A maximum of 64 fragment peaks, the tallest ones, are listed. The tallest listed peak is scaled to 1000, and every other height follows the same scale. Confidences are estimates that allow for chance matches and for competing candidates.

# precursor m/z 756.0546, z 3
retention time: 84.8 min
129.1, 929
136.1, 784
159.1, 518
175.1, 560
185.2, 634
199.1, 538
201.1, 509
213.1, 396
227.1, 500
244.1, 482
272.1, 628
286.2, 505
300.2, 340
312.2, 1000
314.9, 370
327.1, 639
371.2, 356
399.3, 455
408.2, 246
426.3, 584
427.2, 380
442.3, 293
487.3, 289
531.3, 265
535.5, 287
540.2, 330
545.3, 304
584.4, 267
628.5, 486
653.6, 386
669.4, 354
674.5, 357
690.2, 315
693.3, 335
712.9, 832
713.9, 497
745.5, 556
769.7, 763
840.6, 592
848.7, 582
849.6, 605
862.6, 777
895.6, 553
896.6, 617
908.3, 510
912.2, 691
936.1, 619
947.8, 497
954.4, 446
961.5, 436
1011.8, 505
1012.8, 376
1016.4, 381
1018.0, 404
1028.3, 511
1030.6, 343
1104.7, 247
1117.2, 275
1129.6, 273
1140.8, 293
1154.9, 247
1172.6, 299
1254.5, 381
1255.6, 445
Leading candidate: ENTVVWIAVNEDGVSILDHR - 99%
PTMs: none; Elemental formula: C99H156N28O33; Precursor mass error: +1.3 ppm; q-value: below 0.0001; Organism: Mus musculus
Fragment assignments: 175.1 (y1), 312.2 (y2), 540.2 (y4), 653.6 (y5), 896.6 (y8), 1011.8 (y9), 1140.8 (y10), 1254.5 (y11), 712.9 (y13 2+), 769.7 (y14 2+), 862.6 (y15 2+), 912.2 (y16 2+), 961.5 (y17 2+), 244.1 (b2), 1255.6 (b11), 159.1 (immonium W), 1012.8 (y9 M+1)

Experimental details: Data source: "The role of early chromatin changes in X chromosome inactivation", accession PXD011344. The sample analysed here came from Mus musculus. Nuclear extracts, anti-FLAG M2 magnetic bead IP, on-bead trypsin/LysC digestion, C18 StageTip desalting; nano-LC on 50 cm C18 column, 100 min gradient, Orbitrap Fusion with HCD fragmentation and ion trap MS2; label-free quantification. Recorded for this sample: strain: TX1072 female embryonic stem cell line or derived clone; material: embryonic stem cell nuclear extract; extract: anti-FLAG immunoprecipitation, on-bead digest. Enzymatic digestion was performed using trypsin. The measurements used Orbitrap Fusion as the mass spectrometer and HCD for fragmentation. MS2 resolution: low (0.5 m/z tolerance).